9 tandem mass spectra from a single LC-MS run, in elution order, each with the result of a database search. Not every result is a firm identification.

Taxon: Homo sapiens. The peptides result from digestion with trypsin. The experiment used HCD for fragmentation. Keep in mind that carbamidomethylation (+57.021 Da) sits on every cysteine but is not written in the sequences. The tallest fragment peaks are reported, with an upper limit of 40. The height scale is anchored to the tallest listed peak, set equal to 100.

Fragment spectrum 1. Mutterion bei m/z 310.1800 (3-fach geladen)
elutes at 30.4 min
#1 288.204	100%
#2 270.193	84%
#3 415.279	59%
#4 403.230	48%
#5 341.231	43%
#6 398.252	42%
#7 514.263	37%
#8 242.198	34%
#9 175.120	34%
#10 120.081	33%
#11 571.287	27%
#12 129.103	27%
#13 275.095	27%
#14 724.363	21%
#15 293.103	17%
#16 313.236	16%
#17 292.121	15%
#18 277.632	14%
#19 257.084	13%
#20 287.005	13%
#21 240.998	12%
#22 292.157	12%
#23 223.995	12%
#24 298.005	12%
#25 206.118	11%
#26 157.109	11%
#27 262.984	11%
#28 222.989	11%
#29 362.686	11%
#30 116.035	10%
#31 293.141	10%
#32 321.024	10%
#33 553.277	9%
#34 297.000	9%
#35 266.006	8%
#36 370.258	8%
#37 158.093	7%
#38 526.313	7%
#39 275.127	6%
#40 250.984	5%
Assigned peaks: 175.120 -> y1 +R, 288.204 -> y2 +L, 403.230 -> y3 +D, 270.193 -> b2 +RI, 341.231 -> b3 +A, 398.252 -> b4 +G, 526.313 -> b5 +Q, 157.109 -> y1-H2O, 158.093 -> y1-NH3, 514.263 -> y4-NH3, 571.287 -> y5-NH3, 242.198 -> a2, 313.236 -> a3, 370.258 -> a4
Likeliest peptide: RIAGQDLR - highly likely

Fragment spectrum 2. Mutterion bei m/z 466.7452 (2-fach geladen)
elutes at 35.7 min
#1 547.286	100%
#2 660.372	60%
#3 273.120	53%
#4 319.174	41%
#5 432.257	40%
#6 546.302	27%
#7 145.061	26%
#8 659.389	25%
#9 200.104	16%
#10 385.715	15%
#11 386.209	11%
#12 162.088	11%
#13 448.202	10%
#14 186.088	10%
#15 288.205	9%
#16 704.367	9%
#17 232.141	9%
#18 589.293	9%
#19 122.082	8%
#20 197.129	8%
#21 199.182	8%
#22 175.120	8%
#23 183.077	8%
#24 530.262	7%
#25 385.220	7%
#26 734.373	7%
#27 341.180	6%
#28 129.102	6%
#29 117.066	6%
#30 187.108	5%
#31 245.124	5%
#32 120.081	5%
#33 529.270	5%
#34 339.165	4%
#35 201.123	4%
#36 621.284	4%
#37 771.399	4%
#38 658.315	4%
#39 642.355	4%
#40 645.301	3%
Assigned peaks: 175.120 -> y1 +R, 232.141 -> y2 +G, 319.174 -> y3 +S, 432.257 -> y4 +L, 547.286 -> y5 +N(deam), 660.372 -> y6 +L, 145.061 -> b2 +SG, 273.120 -> b3 +Q, 386.209 -> b4 +L, 529.270 -> y5-H2O, 530.262 -> y5-NH3, 642.355 -> y6-H2O, 771.399 -> y7-NH3, 385.715 -> y7-H2O 2+, 117.066 -> a2, 245.124 -> a3, 186.088 -> int GQ, 201.123 -> int LS
Likeliest peptide: SGQLN(deam)LSGR - almost certain

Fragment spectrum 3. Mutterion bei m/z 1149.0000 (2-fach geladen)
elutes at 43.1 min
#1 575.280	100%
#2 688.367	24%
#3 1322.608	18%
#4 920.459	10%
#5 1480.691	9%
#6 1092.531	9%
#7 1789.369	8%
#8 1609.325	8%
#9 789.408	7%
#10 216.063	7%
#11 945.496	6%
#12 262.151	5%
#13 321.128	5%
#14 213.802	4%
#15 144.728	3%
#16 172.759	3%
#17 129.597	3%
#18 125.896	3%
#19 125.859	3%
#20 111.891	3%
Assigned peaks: 262.151 -> y2 +SR, 575.280 -> y5 +PSE, 688.367 -> y6 +L, 789.408 -> y7 +T, 920.459 -> y8 +M, 1092.531 -> y10 +TA, 1322.608 -> y12 +TE, 1480.691 -> y14 +SA
Likeliest peptide: DDGPSQSESATETAMTLPSESR as its M+1 isotope - about even; DDGPSQ(deam)SESATETAMTLPSESR - less likely
A deamidated peptide is hard to tell from a heavier isotope of the unmodified one.

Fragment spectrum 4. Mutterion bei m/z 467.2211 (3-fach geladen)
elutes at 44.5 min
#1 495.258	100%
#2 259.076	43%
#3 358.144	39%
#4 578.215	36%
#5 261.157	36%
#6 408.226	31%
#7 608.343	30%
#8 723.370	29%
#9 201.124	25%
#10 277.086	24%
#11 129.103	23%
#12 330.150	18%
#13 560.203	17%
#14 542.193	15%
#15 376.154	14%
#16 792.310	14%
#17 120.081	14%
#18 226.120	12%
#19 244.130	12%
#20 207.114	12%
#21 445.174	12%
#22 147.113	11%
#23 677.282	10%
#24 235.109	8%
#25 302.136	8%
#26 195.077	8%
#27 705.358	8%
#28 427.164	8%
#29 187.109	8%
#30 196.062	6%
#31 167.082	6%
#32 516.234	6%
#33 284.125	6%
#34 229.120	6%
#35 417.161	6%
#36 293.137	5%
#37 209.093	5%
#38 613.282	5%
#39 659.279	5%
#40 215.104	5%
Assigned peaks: 147.113 -> y1 +K, 261.157 -> y2 +N, 408.226 -> y3 +F, 495.258 -> y4 +S, 608.343 -> y5 +L, 723.370 -> y6 +D, 277.086 -> b2 +EM(ox), 376.154 -> b3 +V, 578.215 -> b5 +SD, 677.282 -> b6 +V, 792.310 -> b7 +D, 129.103 -> y1-H2O, 244.130 -> y2-NH3, 705.358 -> y6-H2O, 259.076 -> b2-H2O, 358.144 -> b3-H2O, 445.174 -> b4-H2O, 560.203 -> b5-H2O, 613.282 -> b6-CH4SO, 659.279 -> b6-H2O, 187.109 -> int VS, 201.124 -> int LS, 207.114 -> int SF-CO, 215.104 -> int DV, 229.120 -> int DL, 235.109 -> int SF, 284.125 -> int VSD-H2O, 302.136 -> int VSD, 417.161 -> int SDVD, 120.081 -> Imm-F
Likeliest peptide: EM(ox)VSDVDLSFNK - almost certain

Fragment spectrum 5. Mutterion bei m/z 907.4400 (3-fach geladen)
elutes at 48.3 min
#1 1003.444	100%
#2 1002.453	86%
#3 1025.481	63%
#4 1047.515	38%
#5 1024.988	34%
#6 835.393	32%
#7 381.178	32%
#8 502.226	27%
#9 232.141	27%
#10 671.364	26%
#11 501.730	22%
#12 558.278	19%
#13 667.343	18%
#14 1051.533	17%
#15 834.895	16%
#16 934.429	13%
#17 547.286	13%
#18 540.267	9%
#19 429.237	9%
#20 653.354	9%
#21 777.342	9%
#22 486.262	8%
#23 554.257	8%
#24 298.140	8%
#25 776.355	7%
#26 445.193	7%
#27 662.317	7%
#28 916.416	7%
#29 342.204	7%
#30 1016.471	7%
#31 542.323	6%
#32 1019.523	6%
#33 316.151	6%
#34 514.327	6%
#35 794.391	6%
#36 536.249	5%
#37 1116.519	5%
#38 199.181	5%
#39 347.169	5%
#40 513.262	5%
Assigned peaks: 232.141 -> y2 +GR, 347.169 -> y3 +D, 547.286 -> y5 +TV, 662.317 -> y6 +D, 777.342 -> y7 +N(deam), 1003.444 -> y9 +PE, 502.226 -> y9 2+, 1116.519 -> y10 +I, 835.393 -> y16 2+, 1025.481 -> y20 2+, 342.204 -> b3 +LLD, 429.237 -> b4 +S, 542.323 -> b5 +L, 671.364 -> b6 +E, 1051.533 -> b10, 1016.471 -> y20-H2O 2+, 653.354 -> b6-H2O, 199.181 -> a2, 514.327 -> a5, 298.140 -> int LDS-H2O, 316.151 -> int LDS, 381.178 -> int EPPG, 445.193 -> int DSLE, 554.257 -> int PGPSTN
Likeliest peptide: LLDSLEPPGEPGPSTNIPEN(deam)DTVDGR - more likely than not; LLDSLEPPGEPGPSTN(deam)IPENDTVDGR - less likely
The peaks do not settle the modification site.

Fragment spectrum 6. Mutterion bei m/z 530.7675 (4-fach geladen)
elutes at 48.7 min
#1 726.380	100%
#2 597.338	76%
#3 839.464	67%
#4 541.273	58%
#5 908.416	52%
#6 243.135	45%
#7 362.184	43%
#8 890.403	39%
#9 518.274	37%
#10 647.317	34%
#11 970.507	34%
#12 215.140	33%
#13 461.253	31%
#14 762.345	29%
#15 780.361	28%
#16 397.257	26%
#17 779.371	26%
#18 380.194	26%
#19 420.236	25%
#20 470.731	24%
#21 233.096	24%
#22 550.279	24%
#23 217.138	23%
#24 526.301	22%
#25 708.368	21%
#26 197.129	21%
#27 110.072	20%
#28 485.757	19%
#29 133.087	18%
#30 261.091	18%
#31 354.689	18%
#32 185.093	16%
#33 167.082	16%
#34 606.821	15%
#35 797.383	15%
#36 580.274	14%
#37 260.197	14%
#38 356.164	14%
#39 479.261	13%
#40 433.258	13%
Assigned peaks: 260.197 -> y2 +LK, 397.257 -> y3 +H, 526.301 -> y4 +E, 597.338 -> y5 +A, 726.380 -> y6 +E, 839.464 -> y7 +L, 420.236 -> y7 2+, 970.507 -> y8 +M, 485.757 -> y8 2+, 550.279 -> y9 2+ +E, 606.821 -> y10 2+ +I, 243.135 -> b2 +EL, 380.194 -> b3 +H, 479.261 -> b4 +V, 779.371 -> b7 +GEN, 908.416 -> b8 +Q(deam), 708.368 -> y6-H2O, 354.689 -> y6-H2O 2+, 541.273 -> y9-H2O 2+, 362.184 -> b3-H2O, 461.253 -> b4-H2O, 518.274 -> b5-H2O, 647.317 -> b6-H2O, 890.403 -> b8-H2O, 215.140 -> a2, 233.096 -> int EM-CO, 261.091 -> int EM, 110.072 -> Imm-H
Likeliest peptide: ELHVGENQ(deam)IEMLEAEHLK - about even; ELHVGEN(deam)QIEMLEAEHLK - less likely
The peaks do not settle the modification site.

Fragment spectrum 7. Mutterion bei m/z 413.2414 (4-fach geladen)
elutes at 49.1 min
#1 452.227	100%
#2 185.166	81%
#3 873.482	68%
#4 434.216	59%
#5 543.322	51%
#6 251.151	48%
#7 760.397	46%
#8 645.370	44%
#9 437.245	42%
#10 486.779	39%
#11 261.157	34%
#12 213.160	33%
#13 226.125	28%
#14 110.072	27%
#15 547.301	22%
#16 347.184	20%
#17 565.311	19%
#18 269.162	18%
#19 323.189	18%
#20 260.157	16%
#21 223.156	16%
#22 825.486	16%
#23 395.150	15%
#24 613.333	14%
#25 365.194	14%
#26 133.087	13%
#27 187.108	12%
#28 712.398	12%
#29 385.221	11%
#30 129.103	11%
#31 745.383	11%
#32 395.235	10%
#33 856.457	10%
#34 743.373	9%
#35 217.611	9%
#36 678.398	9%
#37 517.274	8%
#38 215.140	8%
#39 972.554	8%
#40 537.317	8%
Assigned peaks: 261.157 -> y2 +NK, 645.370 -> y5 +LRD, 323.189 -> y5 2+, 760.397 -> y6 +D, 873.482 -> y7 +L, 437.245 -> y7 2+, 972.554 -> y8 +V, 486.779 -> y8 2+, 543.322 -> y9 2+ +L, 251.151 -> b2 +HL, 365.194 -> b3 +N, 452.227 -> b4 +S, 565.311 -> b5 +I, 678.398 -> b6 +L, 129.103 -> y1-H2O, 743.373 -> y6-NH3, 856.457 -> y7-NH3, 347.184 -> b3-H2O, 434.216 -> b4-H2O, 217.611 -> b4-H2O 2+, 547.301 -> b5-H2O, 223.156 -> a2, 537.317 -> a5, 185.166 -> int LV-CO, 213.160 -> int LV, 385.221 -> int DLR, 110.072 -> Imm-H
Likeliest peptide: HLNSILVLDLRDNK - almost certain

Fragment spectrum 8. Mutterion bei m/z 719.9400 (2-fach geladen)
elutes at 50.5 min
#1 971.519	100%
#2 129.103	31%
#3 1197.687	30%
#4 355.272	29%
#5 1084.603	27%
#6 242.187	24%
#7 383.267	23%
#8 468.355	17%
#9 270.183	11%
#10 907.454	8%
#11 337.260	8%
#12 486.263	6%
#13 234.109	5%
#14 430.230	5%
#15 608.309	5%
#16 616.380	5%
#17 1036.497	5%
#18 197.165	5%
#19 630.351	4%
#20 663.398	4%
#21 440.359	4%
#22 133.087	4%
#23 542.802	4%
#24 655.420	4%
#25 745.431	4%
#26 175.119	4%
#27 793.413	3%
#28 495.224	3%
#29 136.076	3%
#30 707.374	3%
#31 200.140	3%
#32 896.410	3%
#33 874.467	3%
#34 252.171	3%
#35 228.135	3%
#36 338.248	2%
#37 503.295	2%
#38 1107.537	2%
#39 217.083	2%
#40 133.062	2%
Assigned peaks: 175.119 -> y1 +R, 503.295 -> y4 +TNL, 616.380 -> y5 +I, 874.467 -> y7 +EE, 971.519 -> y8 +P, 486.263 -> y8 2+, 1084.603 -> y9 +L, 542.802 -> y9 2+, 1197.687 -> y10 +I, 663.398 -> y11 2+ +K, 242.187 -> b2 +LK, 355.272 -> b3 +I, 468.355 -> b4 +L, 337.260 -> b3-H2O, 338.248 -> b3-NH3, 440.359 -> a4, 200.140 -> int NL-CO, 228.135 -> int NL
Likeliest peptide: LKILPEEITNLR - almost certain

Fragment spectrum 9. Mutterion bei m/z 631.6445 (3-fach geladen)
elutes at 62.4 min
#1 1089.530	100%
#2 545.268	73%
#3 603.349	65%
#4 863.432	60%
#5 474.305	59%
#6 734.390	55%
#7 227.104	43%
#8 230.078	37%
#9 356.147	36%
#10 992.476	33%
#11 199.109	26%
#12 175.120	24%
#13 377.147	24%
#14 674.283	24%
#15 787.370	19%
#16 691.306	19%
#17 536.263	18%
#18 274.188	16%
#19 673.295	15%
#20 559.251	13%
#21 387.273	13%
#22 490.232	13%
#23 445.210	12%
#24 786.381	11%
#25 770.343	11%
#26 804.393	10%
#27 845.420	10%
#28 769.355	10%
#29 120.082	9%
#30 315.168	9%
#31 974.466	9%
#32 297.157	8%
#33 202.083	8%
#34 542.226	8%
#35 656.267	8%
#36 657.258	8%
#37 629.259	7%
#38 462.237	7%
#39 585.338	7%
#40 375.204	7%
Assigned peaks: 175.120 -> y1 +R, 274.188 -> y2 +V, 387.273 -> y3 +L, 474.305 -> y4 +S, 603.349 -> y5 +E, 734.390 -> y6 +M, 863.432 -> y7 +E, 992.476 -> y8 +E, 1089.530 -> y9 +P, 545.268 -> y9 2+, 230.078 -> b2 +N(deam)N, 377.147 -> b3 +F, 490.232 -> b4 +L, 691.306 -> b6 +NS, 804.393 -> b7 +L, 585.338 -> y5-H2O, 845.420 -> y7-H2O, 974.466 -> y8-H2O, 536.263 -> y9-H2O 2+, 673.295 -> b6-H2O, 674.283 -> b6-NH3, 786.381 -> b7-H2O, 787.370 -> b7-NH3, 202.083 -> a2, 462.237 -> a4, 199.109 -> int PE-CO, 227.104 -> int PE, 297.157 -> int LNS-H2O, 315.168 -> int LNS, 356.147 -> int PEE, 375.204 -> int NFL, 120.082 -> Imm-F
Likeliest peptide: N(deam)NFLNSLPEEMESLVR - about even; NN(deam)FLNSLPEEMESLVR - about even
The peaks do not settle the modification site.